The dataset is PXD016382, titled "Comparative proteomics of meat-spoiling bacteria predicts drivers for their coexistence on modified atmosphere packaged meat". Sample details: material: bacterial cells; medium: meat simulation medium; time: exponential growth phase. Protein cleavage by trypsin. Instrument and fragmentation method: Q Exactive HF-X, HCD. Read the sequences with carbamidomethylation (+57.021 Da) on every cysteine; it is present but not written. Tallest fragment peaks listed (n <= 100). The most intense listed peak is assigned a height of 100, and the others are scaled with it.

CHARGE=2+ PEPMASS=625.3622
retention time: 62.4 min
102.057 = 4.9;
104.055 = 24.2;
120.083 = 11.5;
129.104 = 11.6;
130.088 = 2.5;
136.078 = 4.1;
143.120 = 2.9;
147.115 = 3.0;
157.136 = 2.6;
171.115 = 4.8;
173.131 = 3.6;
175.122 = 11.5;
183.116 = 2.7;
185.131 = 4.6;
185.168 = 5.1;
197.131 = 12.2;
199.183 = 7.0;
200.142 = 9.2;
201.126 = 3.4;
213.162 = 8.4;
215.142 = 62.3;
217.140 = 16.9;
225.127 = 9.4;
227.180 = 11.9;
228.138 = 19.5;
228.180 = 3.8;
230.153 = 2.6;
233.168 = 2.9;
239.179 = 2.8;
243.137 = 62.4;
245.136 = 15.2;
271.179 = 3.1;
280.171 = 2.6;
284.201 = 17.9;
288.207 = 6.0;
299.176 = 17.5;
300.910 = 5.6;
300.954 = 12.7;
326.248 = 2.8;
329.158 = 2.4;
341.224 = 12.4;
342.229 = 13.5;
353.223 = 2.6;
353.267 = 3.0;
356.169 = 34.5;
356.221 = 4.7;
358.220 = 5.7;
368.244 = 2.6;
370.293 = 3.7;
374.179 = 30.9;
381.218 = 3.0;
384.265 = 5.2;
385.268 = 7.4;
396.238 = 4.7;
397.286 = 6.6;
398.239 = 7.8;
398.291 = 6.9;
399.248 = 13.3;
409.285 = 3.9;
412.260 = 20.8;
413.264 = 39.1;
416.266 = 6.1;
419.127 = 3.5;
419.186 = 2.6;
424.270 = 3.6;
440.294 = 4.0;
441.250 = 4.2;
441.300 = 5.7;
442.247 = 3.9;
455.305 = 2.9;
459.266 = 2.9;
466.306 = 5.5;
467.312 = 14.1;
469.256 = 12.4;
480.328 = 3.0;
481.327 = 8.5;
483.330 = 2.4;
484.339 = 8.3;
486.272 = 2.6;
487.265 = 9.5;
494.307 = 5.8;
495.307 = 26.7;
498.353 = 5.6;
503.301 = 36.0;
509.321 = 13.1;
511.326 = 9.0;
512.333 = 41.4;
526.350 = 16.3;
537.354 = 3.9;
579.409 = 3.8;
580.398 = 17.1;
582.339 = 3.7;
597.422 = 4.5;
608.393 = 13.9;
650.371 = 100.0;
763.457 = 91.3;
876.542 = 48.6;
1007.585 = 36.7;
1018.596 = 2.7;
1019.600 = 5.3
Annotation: 175.122 is y1+; 288.207 is y2+; 416.266 is y3+; 503.301 is y4+; 650.371 is y5+; 763.457 is y6+; 876.542 is y7+; 1007.585 is y8+; 243.137 is b2+; 374.179 is b3+; 487.265 is b4+; 271.179 is y2-NH3+; 486.272 is y4-NH3+; 225.127 is b2-H2O+; 356.169 is b3-H2O+; 469.256 is b4-H2O+; 582.339 is b5-H2O+; 102.057 is a1+; 215.142 is a2+; 459.266 is a4+; 199.183 is internal-LL-CO; 217.140 is internal-LM-CO; 227.180 is internal-LL; 245.136 is internal-LM; 358.220 is internal-LML; 104.055 is immonium M; 120.083 is immonium F
Putative peptide: ELMLLFSQLR
Probability correct: 0.99
Modifications: none; Theoretical neutral mass: 1248.6900 Da; Precursor mass error: +15.8 ppm; Intensity explained: 54%; Protein match: Putative motility gene repressor MogR (BTBSAS_40082, A0A1D2LUA1); Precursor neutral mass: 1248.710 Da; Stretches of unproven order: E1-L2